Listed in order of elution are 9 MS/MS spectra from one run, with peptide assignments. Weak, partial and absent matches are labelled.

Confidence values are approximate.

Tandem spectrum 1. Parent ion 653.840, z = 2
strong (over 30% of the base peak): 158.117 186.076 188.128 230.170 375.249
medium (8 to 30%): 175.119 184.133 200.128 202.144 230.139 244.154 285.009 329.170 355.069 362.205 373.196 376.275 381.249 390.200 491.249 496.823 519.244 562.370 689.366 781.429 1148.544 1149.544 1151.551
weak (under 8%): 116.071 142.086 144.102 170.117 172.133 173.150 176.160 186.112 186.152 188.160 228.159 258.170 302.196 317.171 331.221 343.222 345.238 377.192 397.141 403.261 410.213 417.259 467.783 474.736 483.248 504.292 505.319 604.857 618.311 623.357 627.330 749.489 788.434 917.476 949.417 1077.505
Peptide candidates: {"[TMT6plex]-C[Carbamidomethyl]EVSD[Dehydrated]EK[TMT6plex]": "30%", "[TMT6plex]-C[Carbamidomethyl]EVS[Dehydrated]DEK[TMT6plex]": "5%", "something else": "65%"}
Peak identities, assuming the first:
* 376.275 = y1
* 505.319 = y2
* 689.366 = y4
* 788.434 = y5
* 917.476 = y6
* 390.200 = b1
* 519.244 = b2
* 618.311 = b3
* 362.205 = a1
* 491.249 = a2
* 230.170 = intact tag

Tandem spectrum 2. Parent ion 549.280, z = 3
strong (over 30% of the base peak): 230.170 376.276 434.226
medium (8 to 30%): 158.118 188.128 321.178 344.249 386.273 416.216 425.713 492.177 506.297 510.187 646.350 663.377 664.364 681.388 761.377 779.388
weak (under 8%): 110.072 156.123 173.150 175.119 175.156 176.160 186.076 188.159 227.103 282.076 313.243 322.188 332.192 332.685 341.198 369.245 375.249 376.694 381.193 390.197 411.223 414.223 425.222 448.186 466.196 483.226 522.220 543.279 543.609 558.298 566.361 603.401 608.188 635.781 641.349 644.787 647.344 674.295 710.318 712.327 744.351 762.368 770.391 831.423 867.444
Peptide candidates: {"[TMT6plex]-RYDDPEVQK[TMT6plex] with a calcium ion in place of two protons (+37.947 Da); the site is not settled": "90%"}
Peak identities:
* 376.276 = y1
* 603.401 = y3
* 770.391 = y4
* 867.444 = y5
* 434.226 = y5++
* 386.273 = b1
* 664.364 = b3
* 332.685 = b3++
* 779.388 = b4
* 390.197 = b4++
* 522.220 = b6++
* 635.781 = b8++
* 376.694 = y4-H2O++
* 425.222 = y5-H2O++
* 425.713 = y5-NH3++
* 483.226 = y6-NH3++
* 646.350 = b3-H2O
* 761.377 = b4-H2O
* 762.368 = b4-NH3
* 381.193 = b4-H2O++
* 543.279 = p-H2O+++
* 543.609 = p-NH3+++
* 492.177 = PE[Cation:Ca]VQ internal
* 230.170 = intact tag

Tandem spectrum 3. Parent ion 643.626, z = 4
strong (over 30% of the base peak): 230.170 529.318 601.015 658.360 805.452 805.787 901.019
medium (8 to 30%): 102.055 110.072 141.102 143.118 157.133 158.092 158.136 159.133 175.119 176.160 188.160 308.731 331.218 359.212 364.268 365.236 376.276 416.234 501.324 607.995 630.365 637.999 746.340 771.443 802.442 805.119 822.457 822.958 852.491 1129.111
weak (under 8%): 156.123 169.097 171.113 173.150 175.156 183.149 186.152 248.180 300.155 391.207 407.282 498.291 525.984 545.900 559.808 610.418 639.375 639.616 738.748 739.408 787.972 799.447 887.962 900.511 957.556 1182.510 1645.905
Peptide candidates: {"[TMT6plex]-EGLELPED[Dehydrated]EEEK[TMT6plex]K[TMT6plex]K[TMT6plex]": "80%", "[TMT6plex]-EGLELPEDE[Dehydrated]EEK[TMT6plex]K[TMT6plex]K[TMT6plex]": "5%", "[TMT6plex]-EGLELPEDEE[Dehydrated]EK[TMT6plex]K[TMT6plex]K[TMT6plex]": "5%"}
Peak identities, assuming the first:
* 376.276 = y1
* 545.900 = y3++
* 364.268 = y3+++
* 610.418 = y4++
* 407.282 = y4+++
* 787.972 = y7++
* 852.491 = y8++
* 901.019 = y9++
* 601.015 = y9+++
* 957.556 = y10++
* 359.212 = b1
* 416.234 = b2
* 529.318 = b3
* 658.360 = b4
* 771.443 = b5
* 331.218 = a1
* 501.324 = a3
* 630.365 = a4
* 300.155 = GLE internal
* 102.055 = Imm-E
* 230.170 = intact tag

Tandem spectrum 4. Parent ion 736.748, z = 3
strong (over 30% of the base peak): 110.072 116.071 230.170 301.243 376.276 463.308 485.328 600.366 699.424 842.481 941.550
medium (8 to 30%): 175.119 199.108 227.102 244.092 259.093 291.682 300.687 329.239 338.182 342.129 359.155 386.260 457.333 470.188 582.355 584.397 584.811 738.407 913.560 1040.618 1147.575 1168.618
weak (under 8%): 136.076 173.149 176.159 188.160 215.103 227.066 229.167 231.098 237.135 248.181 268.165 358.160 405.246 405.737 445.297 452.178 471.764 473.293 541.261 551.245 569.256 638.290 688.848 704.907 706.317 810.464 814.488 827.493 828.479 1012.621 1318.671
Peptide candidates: {"[TMT6plex]-VGVVDE[Methyl]VVPEDQVHSK[TMT6plex]": "70%", "[TMT6plex]-VGVVD[Methyl]EVVPEDQVHSK[TMT6plex]": "15%"}
Peak identities, assuming the first:
* 376.276 = y1
* 463.308 = y2
* 600.366 = y3
* 300.687 = y3++
* 827.493 = y5
* 471.764 = y6++
* 1168.618 = y8
* 584.811 = y8++
* 329.239 = b1
* 386.260 = b2
* 485.328 = b3
* 584.397 = b4
* 699.424 = b5
* 842.481 = b6
* 941.550 = b7
* 1040.618 = b8
* 445.297 = y2-H2O
* 582.355 = y3-H2O
* 291.682 = y3-H2O++
* 810.464 = y5-NH3
* 405.246 = y5-H2O++
* 405.737 = y5-NH3++
* 301.243 = a1
* 457.333 = a3
* 814.488 = a6
* 913.560 = a7
* 1012.621 = a8
* 199.108 = PE-CO internal
* 215.103 = VD internal
* 227.102 = PE internal
* 231.098 = DE[Methyl]-CO internal
* 237.135 = VH internal
* 244.092 = DQ internal
* 259.093 = DE[Methyl] internal
* 342.129 = PED internal
* 358.160 = VDE[Methyl] internal
* 470.188 = PEDQ internal
* 569.256 = PEDQV internal
* 706.317 = PEDQVH internal
* 110.072 = Imm-H
* 230.170 = intact tag

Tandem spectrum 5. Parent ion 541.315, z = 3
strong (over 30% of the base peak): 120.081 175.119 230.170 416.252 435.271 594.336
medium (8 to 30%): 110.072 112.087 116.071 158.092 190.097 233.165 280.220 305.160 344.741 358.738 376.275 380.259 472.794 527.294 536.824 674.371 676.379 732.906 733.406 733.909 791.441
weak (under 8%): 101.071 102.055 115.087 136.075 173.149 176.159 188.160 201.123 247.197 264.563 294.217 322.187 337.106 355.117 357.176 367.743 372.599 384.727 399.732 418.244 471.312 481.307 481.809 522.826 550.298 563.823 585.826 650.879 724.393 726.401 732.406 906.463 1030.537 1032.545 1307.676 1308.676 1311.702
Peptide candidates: {"[TMT6plex]-K[TMT6plex]Q[Deamidated]DLQDLFR": "99%"}
Peak identities:
* 175.119 = y1
* 322.187 = y2
* 435.271 = y3
* 550.298 = y4
* 791.441 = y6
* 906.463 = y7
* 294.217 = b1++
* 358.738 = b2++
* 416.252 = b3++
* 472.794 = b4++
* 536.824 = b5++
* 594.336 = b6++
* 650.879 = b7++
* 158.092 = y1-NH3
* 305.160 = y2-NH3
* 418.244 = y3-NH3
* 585.826 = b6-NH3++
* 357.176 = DLQ internal
* 101.071 = Imm-Q
* 112.087 = Imm-R-NH3
* 120.081 = Imm-F
* 230.170 = intact tag

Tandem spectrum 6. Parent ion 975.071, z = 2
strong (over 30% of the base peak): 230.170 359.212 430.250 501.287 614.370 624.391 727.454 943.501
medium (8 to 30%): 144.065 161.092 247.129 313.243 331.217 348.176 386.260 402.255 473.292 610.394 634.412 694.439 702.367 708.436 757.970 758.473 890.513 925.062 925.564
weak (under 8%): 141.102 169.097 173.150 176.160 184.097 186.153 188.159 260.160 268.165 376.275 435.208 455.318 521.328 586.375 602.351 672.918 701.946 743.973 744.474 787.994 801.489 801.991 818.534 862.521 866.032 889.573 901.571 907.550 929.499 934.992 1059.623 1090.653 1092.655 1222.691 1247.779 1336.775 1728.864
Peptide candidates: {"[TMT6plex]-EAAILYK[Succinyl]PAVSTK[TMT6plex]": "70%", "something else": "30%"}
Peak identities:
* 376.275 = y1
* 1059.623 = y7
* 1222.691 = y8
* 359.212 = b1
* 430.250 = b2
* 501.287 = b3
* 614.370 = b4
* 727.454 = b5
* 890.513 = b6
* 331.217 = a1
* 402.255 = a2
* 473.292 = a3
* 586.375 = a4
* 862.521 = a6
* 268.165 = PAV internal
* 230.170 = intact tag

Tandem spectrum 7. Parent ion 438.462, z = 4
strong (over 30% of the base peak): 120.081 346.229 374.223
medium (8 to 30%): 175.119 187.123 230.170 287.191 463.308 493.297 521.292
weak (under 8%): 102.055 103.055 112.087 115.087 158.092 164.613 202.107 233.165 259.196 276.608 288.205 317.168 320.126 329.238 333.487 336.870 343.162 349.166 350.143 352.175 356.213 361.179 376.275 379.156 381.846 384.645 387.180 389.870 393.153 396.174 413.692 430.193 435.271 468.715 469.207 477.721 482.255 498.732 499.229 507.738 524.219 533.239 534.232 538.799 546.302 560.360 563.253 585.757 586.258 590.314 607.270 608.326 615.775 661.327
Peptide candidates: {"[TMT6plex]-GSFSEQGINEFLR with a calcium ion in place of two protons (+37.947 Da) (unlocalised)": "90%"}
Peak identities:
* 175.119 = y1
* 288.205 = y2
* 435.271 = y3
* 507.738 = y8++
* 615.775 = y10++
* 287.191 = b1
* 374.223 = b2
* 521.292 = b3
* 608.326 = b4
* 158.092 = y1-NH3
* 350.143 = y5-NH3++
* 498.732 = y8-H2O++
* 499.229 = y8-NH3++
* 563.253 = y9-H2O++
* 356.213 = b2-H2O
* 590.314 = b4-H2O
* 259.196 = a1
* 346.229 = a2
* 493.297 = a3
* 102.055 = Imm-E
* 112.087 = Imm-R-NH3
* 120.081 = Imm-F
* 230.170 = intact tag

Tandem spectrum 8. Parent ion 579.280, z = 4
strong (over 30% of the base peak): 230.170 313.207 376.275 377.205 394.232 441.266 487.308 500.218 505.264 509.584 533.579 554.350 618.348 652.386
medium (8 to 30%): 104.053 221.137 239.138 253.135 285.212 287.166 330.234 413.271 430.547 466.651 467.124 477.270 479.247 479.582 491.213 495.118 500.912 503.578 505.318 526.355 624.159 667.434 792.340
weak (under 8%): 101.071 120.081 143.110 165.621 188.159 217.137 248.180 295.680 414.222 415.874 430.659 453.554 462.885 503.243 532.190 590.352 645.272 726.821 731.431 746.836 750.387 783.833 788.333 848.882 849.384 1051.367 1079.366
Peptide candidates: {"[TMT6plex]-M[Oxidation]QLIMLC[Carbamidomethyl]YNPDFEK[TMT6plex] + a calcium ion in place of two protons (+37.947 Da) (site open)": "90%"}
Peak identities:
* 376.275 = y1
* 505.318 = y2
* 652.386 = y3
* 726.821 = y9++
* 792.340 = y10++
* 848.882 = y11++
* 377.205 = b1
* 505.264 = b2
* 618.348 = b3
* 731.431 = b4
* 487.308 = y2-H2O
* 788.333 = y4-NH3
* 500.218 = y6-NH3++
* 783.833 = y10-NH3++
* 441.266 = b2-CH4SO
* 554.350 = b3-CH4SO
* 667.434 = b4-CH4SO
* 477.270 = a2
* 590.352 = a3
* 101.071 = Imm-Q
* 104.053 = Imm-M
* 120.081 = Imm-F
* 230.170 = intact tag
* 849.384 = y11++ iso1

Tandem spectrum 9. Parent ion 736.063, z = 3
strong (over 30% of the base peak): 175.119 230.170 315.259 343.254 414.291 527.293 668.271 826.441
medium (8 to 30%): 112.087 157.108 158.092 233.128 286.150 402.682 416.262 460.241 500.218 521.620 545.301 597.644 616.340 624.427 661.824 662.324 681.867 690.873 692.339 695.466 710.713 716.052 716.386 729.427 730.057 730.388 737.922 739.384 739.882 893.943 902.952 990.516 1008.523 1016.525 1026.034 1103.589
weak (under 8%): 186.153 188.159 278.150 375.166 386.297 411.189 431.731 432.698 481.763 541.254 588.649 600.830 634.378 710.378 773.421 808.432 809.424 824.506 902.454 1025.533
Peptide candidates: {"[TMT6plex]-IAPLAEGALPYNLAELQR with a calcium ion in place of two protons (+37.947 Da); the site is not settled": "90%"}
Peak identities:
* 175.119 = y1
* 416.262 = y3
* 545.301 = y4
* 616.340 = y5
* 729.427 = y6
* 343.254 = b1
* 414.291 = b2
* 624.427 = b4
* 695.466 = b5
* 990.516 = b8
* 1103.589 = b9
* 157.108 = y1-H2O
* 158.092 = y1-NH3
* 286.150 = y2-NH3
* 527.293 = y4-H2O
* 826.441 = y7-NH3
* 315.259 = a1
* 386.297 = a2
* 730.057 = p-H2O+++
* 730.388 = p-NH3+++
* 375.166 = PYN internal
* 112.087 = Imm-R-NH3
* 230.170 = intact tag

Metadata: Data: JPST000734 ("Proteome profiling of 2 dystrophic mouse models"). Sampled organism(s): Mus musculus. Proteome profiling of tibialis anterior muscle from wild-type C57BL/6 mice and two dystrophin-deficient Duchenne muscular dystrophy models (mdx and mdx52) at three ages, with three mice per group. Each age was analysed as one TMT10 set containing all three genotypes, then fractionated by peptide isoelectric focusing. Sample conditions: strain: C57BL/6 background; material: tibialis anterior muscle; health: mixed: healthy and Duchenne muscular dystrophy models; multiplexed genotypes: wild type, mdx, mdx52 (3 mice each); fraction: IEF fraction 50. Digestion protease: trypsin. Fragmentation was carried out by HCD, with Q Exactive as the instrument.